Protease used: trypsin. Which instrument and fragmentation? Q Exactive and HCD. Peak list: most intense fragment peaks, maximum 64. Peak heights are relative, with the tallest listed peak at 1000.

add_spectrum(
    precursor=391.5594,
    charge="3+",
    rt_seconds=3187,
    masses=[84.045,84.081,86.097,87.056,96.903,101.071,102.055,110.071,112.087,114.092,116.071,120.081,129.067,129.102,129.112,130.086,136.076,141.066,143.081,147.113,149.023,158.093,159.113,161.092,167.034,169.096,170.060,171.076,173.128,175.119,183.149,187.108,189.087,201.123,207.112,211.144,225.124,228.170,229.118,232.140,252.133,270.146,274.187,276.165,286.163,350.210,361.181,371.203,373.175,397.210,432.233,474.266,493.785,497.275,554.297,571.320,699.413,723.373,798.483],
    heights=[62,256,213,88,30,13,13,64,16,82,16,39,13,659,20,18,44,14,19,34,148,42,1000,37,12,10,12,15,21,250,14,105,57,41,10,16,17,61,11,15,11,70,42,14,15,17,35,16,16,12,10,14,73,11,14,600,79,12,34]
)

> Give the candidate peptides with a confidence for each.
SVSTVKPLADR, 0.99

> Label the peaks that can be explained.
84.081 -> imm K-NH3; 86.097 -> imm L/I; 112.087 -> imm R-NH3; 129.112 -> imm R; 158.093 -> y1-NH3; 159.113 -> a2; 161.092 -> int(ST-CO); 169.096 -> b2-H2O; 171.076 -> int(ST-H2O); 173.128 -> int(TV-CO); 175.119 -> y1; 183.149 -> int(PL-CO); 187.108 -> b2; 189.087 -> int(ST); 201.123 -> int(TV); 211.144 -> int(PL); 228.170 -> int(VK); 286.163 -> y5²⁺; 361.181 -> y3; 397.210 -> int(PLAD); 474.266 -> y4; 493.785 -> y9²⁺; 554.297 -> y5-NH3; 571.320 -> y5; 798.483 -> y7

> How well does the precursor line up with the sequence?
theoretical_mz=391.5593; error=+0.2 ppm.